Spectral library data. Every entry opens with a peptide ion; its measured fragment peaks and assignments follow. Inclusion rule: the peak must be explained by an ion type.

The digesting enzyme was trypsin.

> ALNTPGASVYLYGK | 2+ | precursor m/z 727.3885
129.101	100	y1-18
136.076	11	imm Y
157.133	28	a2
185.128	20	b2
204.135	10	y2
216.098	16	GAS internal
299.172	15	b3
367.198	10	y3
400.221	7	b4
412.218	3	PGASV internal
480.285	7	y4
575.280	9	PGASVY internal
608.305	3	b7-17
643.345	14	y5
829.447	9	y7
957.502	16	y9
1054.557	95	y10
1155.610	11	y11
1251.630	12	y12-18
1269.642	5	y12
How sure: 0.99

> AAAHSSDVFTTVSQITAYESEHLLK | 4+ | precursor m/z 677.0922
101.070	9	imm Q
110.071	10	imm H
115.086	6	a2
120.081	100	imm F
136.076	18	imm Y
147.113	9	y1
216.098	28	SQ internal
235.108	6	AY internal
260.196	7	y2
351.178	8	b4
510.334	10	y4
585.281	23	b12-18^2
640.271	44	b7
711.345	21	a8
726.414	22	y6
739.336	77	b8
855.456	29	y7
886.403	34	b9
969.448	10	b10-18
987.449	6	b10
1018.523	38	y8
1070.493	10	b11-18
1089.570	34	y9
1190.608	68	y10
1256.601	6	b13-18
1273.618	6	y23-17^2
1303.682	24	y11
1413.733	16	y12-18
1518.787	27	y13
1617.853	9	y14
1718.897	9	y15
How sure: 0.99

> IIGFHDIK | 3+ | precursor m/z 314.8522
120.080	92	imm F
129.101	100	y1-18
130.085	44	y1-17
147.113	87	y1
227.175	5	b2
256.645	18	y4^2
260.193	74	y2
330.182	12	y5^2
342.155	24	GFH internal
358.692	10	y6^2
366.176	20	HDI internal
375.223	19	y3
400.161	23	FHD internal
457.182	93	GFHD internal
512.283	48	y4
659.351	13	y5
716.371	83	y6
How sure: 0.99

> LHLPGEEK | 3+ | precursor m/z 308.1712
102.055	22	imm E
110.072	20	imm H
147.113	27	y1
187.071	8	GE internal
223.155	13	a2
251.151	99	b2
258.145	30	y2-18
271.134	3	y5-18^2
276.155	16	y2
280.140	3	y5^2
346.225	5	b3-18
364.235	100	b3
387.187	24	y3-18
405.202	6	y3
444.209	13	y4-18
462.220	32	y4
518.311	6	b5
559.275	5	y5
How sure: 0.99